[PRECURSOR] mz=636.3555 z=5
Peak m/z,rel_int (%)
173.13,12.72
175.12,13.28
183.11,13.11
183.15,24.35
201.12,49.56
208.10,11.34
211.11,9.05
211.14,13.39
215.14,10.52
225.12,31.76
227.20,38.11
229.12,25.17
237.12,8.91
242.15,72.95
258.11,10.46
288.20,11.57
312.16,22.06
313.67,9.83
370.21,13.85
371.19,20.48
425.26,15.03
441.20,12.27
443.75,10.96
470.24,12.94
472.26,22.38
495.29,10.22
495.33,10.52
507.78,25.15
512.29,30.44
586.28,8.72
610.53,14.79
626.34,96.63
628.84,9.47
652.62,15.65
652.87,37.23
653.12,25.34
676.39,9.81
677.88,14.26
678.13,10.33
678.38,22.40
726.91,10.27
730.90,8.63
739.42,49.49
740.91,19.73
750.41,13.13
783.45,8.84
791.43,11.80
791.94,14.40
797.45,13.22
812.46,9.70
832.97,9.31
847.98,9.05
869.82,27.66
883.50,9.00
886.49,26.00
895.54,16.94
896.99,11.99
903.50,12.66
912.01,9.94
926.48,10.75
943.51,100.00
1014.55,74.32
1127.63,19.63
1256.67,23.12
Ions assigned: 175.12 [y1] | 288.20 [y2] | 425.26 [y3] | 512.29 [y4] | 626.34 [y5] | 313.67 [y5^2] | 739.42 [y6] | 370.21 [y6^2] | 886.49 [y7] | 443.75 [y7^2] | 943.51 [y8] | 472.26 [y8^2] | 1014.55 [y9] | 507.78 [y9^2] | 1127.63 [y10] | 1256.67 [y11] | 628.84 [y11^2] | 678.38 [y12^2] | 869.82 [y23^3] | 903.50 [y24^3] | 242.15 [b2] | 371.19 [b3] | 912.01 [b16^2] | 926.48 [y8-NH3] | 225.12 [b2-NH3] | 173.13 [int VT-CO] | 183.11 [int VT-H2O] | 183.15 [int PI-CO] | 201.12 [int VT] | 211.11 [int EV-H2O] | 211.14 [int PI] | 229.12 [int EV] | 258.11 [int QE] | 470.24 [int PIC[+57.0215]V]
Proposed peptide: IQEVTPIC[+57.0215]VLKAIKNDVEIAGFINSHIR, 99%
Modified residues: carbamidomethylation on C8; Intensity explained: 69%; Bonds covered: 16 of 27; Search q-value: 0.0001; Protein's organism: Drosophila melanogaster; Measured neutral mass: 3176.741 Da; Order not shown by the fragments: I1-Q2, P6-D16

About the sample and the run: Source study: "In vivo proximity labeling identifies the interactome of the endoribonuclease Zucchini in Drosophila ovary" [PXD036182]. Sample from Drosophila melanogaster. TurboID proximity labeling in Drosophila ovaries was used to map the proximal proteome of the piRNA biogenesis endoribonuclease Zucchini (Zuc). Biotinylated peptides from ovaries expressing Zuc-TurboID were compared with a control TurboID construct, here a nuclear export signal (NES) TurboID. Enzyme used for proteolysis: trypsin. The instrument was Orbitrap Eclipse, and the fragmentation method was HCD.